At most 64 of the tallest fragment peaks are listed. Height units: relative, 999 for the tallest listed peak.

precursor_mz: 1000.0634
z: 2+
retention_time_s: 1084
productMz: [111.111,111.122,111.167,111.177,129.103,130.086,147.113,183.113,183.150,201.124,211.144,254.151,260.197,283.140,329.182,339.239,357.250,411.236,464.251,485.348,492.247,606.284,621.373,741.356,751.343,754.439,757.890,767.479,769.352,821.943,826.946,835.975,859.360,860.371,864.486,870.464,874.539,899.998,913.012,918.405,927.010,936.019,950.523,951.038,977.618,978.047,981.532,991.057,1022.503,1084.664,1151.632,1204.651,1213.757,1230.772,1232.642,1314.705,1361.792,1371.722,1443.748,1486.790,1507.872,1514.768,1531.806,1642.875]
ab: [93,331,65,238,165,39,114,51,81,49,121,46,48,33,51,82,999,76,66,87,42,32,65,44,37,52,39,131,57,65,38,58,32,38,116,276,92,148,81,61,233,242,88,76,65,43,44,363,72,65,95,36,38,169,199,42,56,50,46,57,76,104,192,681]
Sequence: VTAGYGGYPRPLPGGAKPIK
P(correct): 99%
Molecular formula: C93H147N25O24
Cleavages seen: 14 of 19
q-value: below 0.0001
Ion assignments:
ion	m/z
y1-18	129.103
y1-17	130.086
y1	147.113
b2-18	183.113
internal-PL-28	183.150
b2	201.124
internal-PL	211.144
b3-18	254.151
y2	260.197
internal-PGGA	283.140
b4	329.182
y3-18	339.239
y3	357.250
internal-PGGAK	411.236
a5	464.251
y4	485.348
b5	492.247
b7	606.284
a8	741.356
b8-18	751.343
y15^2	754.439
b16^2	757.890
y8	767.479
b8	769.352
b17^2	821.943
y16^2	835.975
y17^2	864.486
b18^2	870.464
y18^2	899.998
b19^2	927.010
y19^2	950.523
y10	977.618
precursor-18^2	991.057
b10	1022.503
a12	1204.651
y12-17	1213.757
y12	1230.772
b12	1232.642
b15	1443.748
a16	1486.790
y15	1507.872
b16	1514.768
b17	1642.875

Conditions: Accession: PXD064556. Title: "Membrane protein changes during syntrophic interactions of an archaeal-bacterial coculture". The study covers Nitratidesulfovibrio vulgaris str. Hildenborough and Methanococcus maripaludis S2. Experimental condition: treatment: monoculture; material: whole cells; medium: CCMA medium, anaerobic, 37 °C; time: stationary phase. Proteolytic enzyme: trypsin. Spectra were recorded on Orbitrap Exploris 480 using HCD fragmentation.